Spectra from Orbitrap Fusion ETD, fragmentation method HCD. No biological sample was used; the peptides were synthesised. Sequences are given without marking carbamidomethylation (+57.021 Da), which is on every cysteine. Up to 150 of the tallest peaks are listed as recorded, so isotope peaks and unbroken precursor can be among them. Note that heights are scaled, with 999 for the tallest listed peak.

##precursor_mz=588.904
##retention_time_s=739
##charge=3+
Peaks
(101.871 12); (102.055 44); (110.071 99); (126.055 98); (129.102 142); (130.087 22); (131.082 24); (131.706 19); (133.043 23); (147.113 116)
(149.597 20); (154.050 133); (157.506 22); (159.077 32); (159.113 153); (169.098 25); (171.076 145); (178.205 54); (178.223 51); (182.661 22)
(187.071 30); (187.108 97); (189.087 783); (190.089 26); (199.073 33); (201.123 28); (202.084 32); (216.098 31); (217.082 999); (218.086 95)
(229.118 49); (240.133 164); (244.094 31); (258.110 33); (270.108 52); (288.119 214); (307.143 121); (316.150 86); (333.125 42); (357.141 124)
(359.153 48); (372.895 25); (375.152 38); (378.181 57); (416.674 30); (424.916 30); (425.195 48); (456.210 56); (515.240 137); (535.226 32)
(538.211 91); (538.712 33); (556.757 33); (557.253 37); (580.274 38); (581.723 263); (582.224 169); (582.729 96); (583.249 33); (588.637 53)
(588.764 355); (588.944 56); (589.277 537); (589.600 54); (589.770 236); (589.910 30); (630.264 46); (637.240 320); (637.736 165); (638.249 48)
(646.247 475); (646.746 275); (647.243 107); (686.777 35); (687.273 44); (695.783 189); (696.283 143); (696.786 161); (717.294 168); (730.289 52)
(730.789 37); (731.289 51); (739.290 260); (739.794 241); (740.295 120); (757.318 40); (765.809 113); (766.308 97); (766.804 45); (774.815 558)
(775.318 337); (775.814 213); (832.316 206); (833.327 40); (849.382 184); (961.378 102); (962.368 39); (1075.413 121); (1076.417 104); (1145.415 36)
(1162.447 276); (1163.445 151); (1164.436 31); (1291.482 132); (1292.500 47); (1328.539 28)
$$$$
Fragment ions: 147.113 [y1], 307.143 [y2], 378.181 [y3], 515.240 [y4], 630.264 [y5], 717.294 [y6], 359.153 [y6++], 832.316 [y7], 416.674 [y7++], 961.378 [y8], 1075.413 [y9], 538.211 [y9++], 1162.447 [y10], 581.723 [y10++], 1291.482 [y11], 646.247 [y11++], 695.783 [y12++], 739.290 [y13++], 774.815 [y14++], 217.082 [b2], 288.119 [b3], 375.152 [b4], 129.102 [y1-H2O], 130.087 [y1-NH3], 1145.415 [y10-NH3], 637.240 [y11-H2O++], 686.777 [y12-H2O++], 687.273 [y12-NH3++], 730.289 [y13-H2O++], 765.809 [y14-H2O++], 199.073 [b2-H2O], 270.108 [b3-H2O], 357.141 [b4-H2O], 456.210 [b5-H2O], 189.087 [a2], 131.082 [AS-CO internal], 159.077 [AS internal], 159.113 [SV-CO internal], 169.098 [SV-H2O internal], 187.108 [SV internal], 201.123 [VE-CO internal], 202.084 [SN internal], 216.098 [NE-CO internal], 229.118 [VE internal], 244.094 [NE internal], 316.150 [SVE internal], 102.055 [immonium E], 110.071 [immonium H], 133.043 [immonium C(cam)], 190.089 [a2 M+1], 218.086 [b2 M+1], 538.712 [y9++ M+1], 582.224 [y10++ M+1], 582.729 [y10++ M+2], 637.736 [y11-H2O++ M+1], 646.746 [y11++ M+1], 647.243 [y11++ M+2], 696.283 [y12++ M+1], 696.786 [y12++ M+2], 730.789 [y13-H2O++ M+1], 731.289 [y13-H2O++ M+2], 739.794 [y13++ M+1], 740.295 [y13++ M+2], 766.308 [y14-H2O++ M+1], 766.804 [y14-H2O++ M+2], 775.318 [y14++ M+1], 775.814 [y14++ M+2], 833.327 [y7 M+1], 962.368 [y8 M+1], 1076.417 [y9 M+1], 1163.445 [y10 M+1], 1164.436 [y10 M+2], 1292.500 [y11 M+1]
Proposed sequence: SEASVESNEDSDHACK
ID confidence: 99%
PTMs: only the fixed ones; Bond coverage: 14 of 15; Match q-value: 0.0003; Measured neutral mass: 1763.690 Da